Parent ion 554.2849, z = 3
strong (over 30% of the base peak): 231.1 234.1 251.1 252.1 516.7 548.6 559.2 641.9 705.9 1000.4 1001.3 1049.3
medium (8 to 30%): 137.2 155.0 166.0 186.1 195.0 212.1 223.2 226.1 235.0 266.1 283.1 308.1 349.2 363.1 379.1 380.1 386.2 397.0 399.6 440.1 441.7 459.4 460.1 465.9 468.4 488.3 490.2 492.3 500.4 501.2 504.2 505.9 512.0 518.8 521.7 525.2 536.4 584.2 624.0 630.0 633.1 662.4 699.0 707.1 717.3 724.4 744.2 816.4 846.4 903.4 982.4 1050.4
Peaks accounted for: y1 +K[Label:13C(6)15N(2)] 155.0; y2 +A 226.1; y3 +C[Carbamidomethyl] 386.2; y5 +PT 584.2; y6 +C[Carbamidomethyl] 744.2; y9 +PHA 1049.3; y9(2+) 525.2; y11(2+) +PK[Label:13C(6)15N(2)] 641.9; y13(2+) +GA 705.9; y14(3+) +H 516.7; b2 +LH 251.1; b3 +G 308.1; b4 +A 379.1; b8 846.4; b9(2+) +A 459.4; p-18(3+) 548.6; y9 isotope 1050.4
Peptide: LHGAPK[Label:13C(6)15N(2)]PHAC[Carbamidomethyl]PTC[Carbamidomethyl]AK[Label:13C(6)15N(2)] [firm]
Formula: C58[13C]12H113N19[15N]4O19S2; Monoisotopic mass: 1659.8308 Da; Cleavages seen: 11 of 14; Taxon: Homo sapiens; Precursor neutral mass: 1659.833 Da

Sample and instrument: Organism(s): Homo sapiens. Mass spectrometer: Orbitrap Fusion. Fragment m/z values are accurate only to about 0.5.